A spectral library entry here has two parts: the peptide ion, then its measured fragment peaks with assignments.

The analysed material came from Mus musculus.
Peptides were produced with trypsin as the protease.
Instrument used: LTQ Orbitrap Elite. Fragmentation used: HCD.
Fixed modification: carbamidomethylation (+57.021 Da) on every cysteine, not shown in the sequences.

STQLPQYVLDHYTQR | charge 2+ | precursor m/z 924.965
120.080  42
125.029  32
129.066  82
129.102  152
136.075  68 imm(Y)
143.080  36
144.253  35
157.851  46
171.076  179 b2-H2O+
173.129  44
175.119  99 y1+
178.281  327
178.300  82
188.394  45
211.143  50
219.872  45
226.119  203
242.150  68
253.512  40
272.357  46
299.135  359 b3-H2O+
317.145  295 b3+
389.182  105 PQY internal
430.229  86 b4+
437.292  49
568.286  53
607.386  57
644.041  56
682.384  79
692.838  48
704.348  271 y5+
710.355  108 y11++
710.854  353
819.390  109
820.378  72
908.466  54
916.973  120
917.459  106
932.465  103 y7+
933.463  146
1031.536  106 y8+
1032.532  141
1194.589  65 y9+
1195.594  117
1243.664  69
1323.662  64
1403.702  81
1419.696  214 y11+
1420.698  1000
1422.728  91
1533.755  64
Confidence: very high